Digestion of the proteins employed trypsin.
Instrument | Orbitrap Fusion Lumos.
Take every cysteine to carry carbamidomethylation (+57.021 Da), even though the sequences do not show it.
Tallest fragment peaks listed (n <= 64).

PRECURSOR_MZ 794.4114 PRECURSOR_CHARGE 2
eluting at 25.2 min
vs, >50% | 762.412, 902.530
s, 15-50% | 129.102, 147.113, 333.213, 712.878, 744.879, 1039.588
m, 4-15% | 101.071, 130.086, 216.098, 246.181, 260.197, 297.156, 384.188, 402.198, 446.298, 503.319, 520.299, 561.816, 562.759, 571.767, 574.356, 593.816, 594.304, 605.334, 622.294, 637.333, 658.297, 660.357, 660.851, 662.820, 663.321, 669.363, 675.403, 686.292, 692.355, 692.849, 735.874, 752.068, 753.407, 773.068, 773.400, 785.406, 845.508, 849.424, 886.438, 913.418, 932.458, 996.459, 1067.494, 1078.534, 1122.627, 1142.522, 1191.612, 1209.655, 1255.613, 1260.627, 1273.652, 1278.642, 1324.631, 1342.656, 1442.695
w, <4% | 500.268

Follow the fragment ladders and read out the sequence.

The neutral mass of the precursor (m/z 794.4114, 2+) is 1586.808 Da.

y ladder (C-terminus first), start = water + proton (19.018):
y1 147.113: +128.095 = K
y2 246.181: +99.068 = V
y3 333.213: +87.032 = S
y4 446.298: +113.085 = L/I
y5 503.319: +57.021 = G
y6 574.356: +71.037 = A
y7 675.403: +101.047 = T
y9 845.508: +170.105 = a gap that may be A + V, or G + L/I (this step gives no order)
y10 902.530: +57.022 = G
y11 1039.588: +137.058 = H
y13 1273.652: +234.064 = a gap that may be M(+15.99) + S (this step gives no order)
Going from the last y ion to the whole peptide (MH+): 314.16 = a gap that may be K + W (this step gives no order)

The b-ion series, read from the N-terminus, with a start of 1.007 (one proton):
b(n) 402.198: +401.191 = residues not identified by this step
b(n) 686.292: +284.094 = a gap that may be H + M(+15.99) (this step gives no order)
b(n) 913.418: +227.126 = a gap that may be A + R, or L/I + N, or Q + V (this step gives no order)
b(n) 1142.522: +229.104 = a gap that may be Q + T (this step gives no order)
b(n) 1255.613: +113.091 = L/I
From the end of the b ladder to the whole peptide (MH+, less water): 314.19 = a gap that may be K + W (this step gives no order)

Across the two ladders, b 402.198 to the complement of y 1273.652: 87.03 = S
Across the two ladders, b 402.198 to the complement of y 1039.588: 147.04 = M(+15.99)

These singly charged ions give only part of the sequence: <gap 314.16>SM(ox)HG<gap 170.105>TAGLSVK. I and L are not distinguished.

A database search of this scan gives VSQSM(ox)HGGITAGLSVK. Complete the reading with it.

314.16 Da is VSQ, whose residues add up to 314.159.
170.105 Da is GI, whose residues add up to 170.106.
Calculated mass 1586.809 Da; observed 1586.808 Da.

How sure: confident, 99%
Fragment ions: [(147.113, "y1"), (246.181, "y2"), (333.213, "y3"), (446.298, "y4"), (503.319, "y5"), (574.356, "y6"), (675.403, "y7"), (845.508, "y9"), (902.530, "y10"), (1039.588, "y11"), (520.299, "y11++"), (593.816, "y12++"), (1273.652, "y13"), (637.333, "y13++"), (744.879, "y15++"), (402.198, "b4"), (686.292, "b6"), (913.418, "b9"), (1142.522, "b12"), (571.767, "b12++"), (1255.613, "b13"), (129.102, "y1-H2O"), (130.086, "y1-NH3"), (1122.627, "y12-CH4SO"), (561.816, "y12-CH4SO++"), (1209.655, "y13-CH4SO"), (605.334, "y13-CH4SO++"), (692.355, "y14-H2O++"), (692.849, "y14-NH3++"), (712.878, "y15-CH4SO++"), (735.874, "y15-H2O++"), (297.156, "b3-H2O"), (384.188, "b4-H2O"), (622.294, "b6-CH4SO"), (849.424, "b9-CH4SO"), (996.459, "b10-H2O"), (1067.494, "b11-H2O"), (1078.534, "b12-CH4SO"), (562.759, "b12-H2O++"), (1191.612, "b13-CH4SO"), (1278.642, "b14-CH4SO"), (1324.631, "b14-H2O"), (662.820, "b14-H2O++"), (658.297, "a6"), (762.412, "parent-CH4SO++"), (785.406, "parent-H2O++"), (216.098, "internal SQ"), (101.071, "Q immonium"), (663.321, "b14-H2O++ isotope")]